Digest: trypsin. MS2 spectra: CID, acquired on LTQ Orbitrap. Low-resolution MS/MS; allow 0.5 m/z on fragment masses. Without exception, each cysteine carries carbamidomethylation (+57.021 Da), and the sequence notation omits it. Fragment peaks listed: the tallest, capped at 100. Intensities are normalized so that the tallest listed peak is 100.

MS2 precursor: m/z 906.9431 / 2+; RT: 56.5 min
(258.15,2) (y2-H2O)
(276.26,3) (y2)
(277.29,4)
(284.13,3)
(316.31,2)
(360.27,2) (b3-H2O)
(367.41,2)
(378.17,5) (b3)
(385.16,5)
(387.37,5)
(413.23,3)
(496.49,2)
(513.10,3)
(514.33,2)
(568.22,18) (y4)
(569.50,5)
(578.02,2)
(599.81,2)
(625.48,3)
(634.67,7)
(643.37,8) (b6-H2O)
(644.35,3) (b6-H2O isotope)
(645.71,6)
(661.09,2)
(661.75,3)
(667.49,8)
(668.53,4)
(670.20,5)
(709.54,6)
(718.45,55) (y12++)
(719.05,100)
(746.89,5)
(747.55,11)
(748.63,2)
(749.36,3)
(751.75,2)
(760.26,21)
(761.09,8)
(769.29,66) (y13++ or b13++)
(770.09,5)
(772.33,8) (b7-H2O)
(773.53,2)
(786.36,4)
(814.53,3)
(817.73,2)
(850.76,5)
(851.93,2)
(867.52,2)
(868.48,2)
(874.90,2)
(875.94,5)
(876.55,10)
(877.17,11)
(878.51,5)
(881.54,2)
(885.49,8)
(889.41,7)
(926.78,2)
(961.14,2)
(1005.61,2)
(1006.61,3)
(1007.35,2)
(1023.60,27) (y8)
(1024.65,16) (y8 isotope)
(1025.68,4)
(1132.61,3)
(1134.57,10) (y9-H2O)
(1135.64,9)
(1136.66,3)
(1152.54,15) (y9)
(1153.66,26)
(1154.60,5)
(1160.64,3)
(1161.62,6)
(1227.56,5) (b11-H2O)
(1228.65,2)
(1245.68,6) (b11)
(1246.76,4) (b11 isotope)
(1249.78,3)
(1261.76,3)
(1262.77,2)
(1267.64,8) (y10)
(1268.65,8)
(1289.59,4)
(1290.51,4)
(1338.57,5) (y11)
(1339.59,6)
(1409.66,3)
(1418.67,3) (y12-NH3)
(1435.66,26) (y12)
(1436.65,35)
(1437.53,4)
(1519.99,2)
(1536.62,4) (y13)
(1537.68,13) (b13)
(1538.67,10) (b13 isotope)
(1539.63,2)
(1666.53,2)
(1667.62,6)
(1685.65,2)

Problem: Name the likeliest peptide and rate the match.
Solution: LYTPADEPMKVYEEK [99%]

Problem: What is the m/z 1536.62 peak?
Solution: m/z 1536.62 represents y13, namely the last 13 residues (TPADEPMKVYEEK), charge 1+.